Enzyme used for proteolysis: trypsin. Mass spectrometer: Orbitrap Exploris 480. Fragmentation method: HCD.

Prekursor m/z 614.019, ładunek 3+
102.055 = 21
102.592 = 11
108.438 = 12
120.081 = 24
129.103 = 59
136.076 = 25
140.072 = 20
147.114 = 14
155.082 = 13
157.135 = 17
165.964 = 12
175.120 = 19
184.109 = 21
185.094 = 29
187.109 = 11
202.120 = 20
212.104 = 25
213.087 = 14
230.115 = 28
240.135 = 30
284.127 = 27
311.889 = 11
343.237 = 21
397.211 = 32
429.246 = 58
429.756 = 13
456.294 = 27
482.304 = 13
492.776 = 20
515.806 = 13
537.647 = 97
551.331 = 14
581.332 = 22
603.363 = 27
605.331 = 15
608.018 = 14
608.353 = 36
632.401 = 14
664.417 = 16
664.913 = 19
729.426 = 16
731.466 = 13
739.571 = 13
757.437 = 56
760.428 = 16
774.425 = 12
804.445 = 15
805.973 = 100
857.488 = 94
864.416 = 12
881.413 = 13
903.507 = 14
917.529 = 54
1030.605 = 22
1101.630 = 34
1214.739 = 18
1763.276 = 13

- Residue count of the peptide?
  The peptide is 17 residues long.

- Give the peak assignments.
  {"y1 +R": 175.120, "y4 +PLA": 456.294, "y5 +F": 603.363, "y6 +K": 731.466, "y8 +GE": 917.529, "y9 +I": 1030.605, "y9²⁺": 515.806, "y10 +A": 1101.630, "y10²⁺": 551.331, "y11 +L": 1214.739, "y12²⁺ +I": 664.417, "y14²⁺ +GE": 757.437, "y15²⁺ +P": 805.973, "y15³⁺": 537.647, "b2 +QT": 230.115, "b2-H2O": 212.104, "b2-NH3": 213.087, "a2": 202.120, "p-H2O³⁺": 608.018, "p-NH3³⁺": 608.353, "int PGE": 284.127, "int PGEI": 397.211, "int PGEILA": 581.332, "imm E": 102.055, "imm F": 120.081, "y12²⁺+i": 664.913}

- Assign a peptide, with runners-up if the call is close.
  QTPGEILAIGEKFPLAR
P(correct): 99%
Runners-up: n/a